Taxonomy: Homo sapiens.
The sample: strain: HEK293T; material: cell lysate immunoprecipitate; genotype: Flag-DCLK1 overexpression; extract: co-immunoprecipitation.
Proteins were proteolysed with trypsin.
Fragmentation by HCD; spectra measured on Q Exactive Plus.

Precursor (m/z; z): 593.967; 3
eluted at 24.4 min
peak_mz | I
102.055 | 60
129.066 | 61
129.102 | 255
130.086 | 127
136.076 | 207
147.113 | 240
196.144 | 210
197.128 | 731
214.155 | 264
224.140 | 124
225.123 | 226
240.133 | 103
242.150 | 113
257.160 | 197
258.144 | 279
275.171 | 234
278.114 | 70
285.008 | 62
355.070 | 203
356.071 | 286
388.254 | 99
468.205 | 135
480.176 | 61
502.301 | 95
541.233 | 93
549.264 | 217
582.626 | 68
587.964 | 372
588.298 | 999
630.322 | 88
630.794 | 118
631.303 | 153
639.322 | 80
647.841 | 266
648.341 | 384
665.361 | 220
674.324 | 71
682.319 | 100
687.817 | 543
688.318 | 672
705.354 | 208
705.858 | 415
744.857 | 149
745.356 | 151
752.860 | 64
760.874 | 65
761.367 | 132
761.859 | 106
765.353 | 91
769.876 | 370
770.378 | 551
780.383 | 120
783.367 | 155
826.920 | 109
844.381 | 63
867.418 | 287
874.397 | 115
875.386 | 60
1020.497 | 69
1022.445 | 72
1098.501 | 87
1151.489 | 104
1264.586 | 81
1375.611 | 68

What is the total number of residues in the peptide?
15 residues.

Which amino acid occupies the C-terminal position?
K, lysine.

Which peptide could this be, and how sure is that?
QLEDGRTLSDYNIQK
Confidence: very strong
Also possible: none

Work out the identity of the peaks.
y1 147.11, y2 275.17, y3 388.25, y4 502.30, y5 665.36, y6 780.38, y7 867.42, y11^2 647.84, y12^2 705.35, y13^2 769.88, b2 242.15, y1-18 129.10, y1-17 130.09, y2-18 257.16, y2-17 258.14, y5-17 648.34, y11-17^2 639.32, y13-18^2 760.87, y13-17^2 761.37, b2-18 224.14, b2-17 225.12, b4-18 468.21, b6-17 682.32, b7-17 783.37, b10-17 1098.50, b10-18^2 549.26, b11-18^2 630.79, b12-17 1375.61, b12-18^2 687.82, b13-17^2 744.86, a2 214.16, parent-18^3 587.96, parent-17^3 588.30, internal YN 278.11, internal SDYN 480.18, imm E 102.06, imm Y 136.08, b12-18^2+i 688.32, b13-17^2+i 745.36, y13^2+i 770.38

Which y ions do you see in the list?
y1, y2, y3, y4, y5, y6, y7, y11, y12 and y13.

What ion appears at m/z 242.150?
m/z 242.150: b2, the first 2 residues (QL), charge 1+.

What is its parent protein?
Ubiquitin-ribosomal protein eL40 fusion protein (UBA52, P62987), residues 49 to 63 (not unique: other genes encoding it, 3).